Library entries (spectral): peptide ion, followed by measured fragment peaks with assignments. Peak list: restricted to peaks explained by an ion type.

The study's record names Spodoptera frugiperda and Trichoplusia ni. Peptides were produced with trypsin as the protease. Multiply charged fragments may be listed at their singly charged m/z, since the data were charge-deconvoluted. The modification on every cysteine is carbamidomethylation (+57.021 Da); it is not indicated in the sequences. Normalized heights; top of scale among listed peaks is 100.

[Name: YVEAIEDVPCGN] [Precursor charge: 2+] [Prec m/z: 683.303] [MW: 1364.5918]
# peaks
mz 133.061; i 12; ann y1
mz 136.076; i 13; ann immonium Y
mz 173.056; i 7; ann y2-NH3
mz 190.083; i 5; ann y2
mz 230.097; i 5; ann PC-CO internal
mz 235.144; i 17; ann a2
mz 258.091; i 38; ann PC internal
mz 263.139; i 13; ann b2
mz 300.155; i 4; ann VEA internal
mz 315.112; i 12; ann PCG internal
mz 333.085; i 4; ann y3-NH3
mz 350.113; i 18; ann y3
mz 392.182; i 14; ann b3
mz 430.138; i 7; ann y4-NH3
mz 447.167; i 100; ann y4
mz 463.220; i 19; ann b4
mz 576.308; i 5; ann b5
mz 820.372; i 6; ann b7
Certainty: very high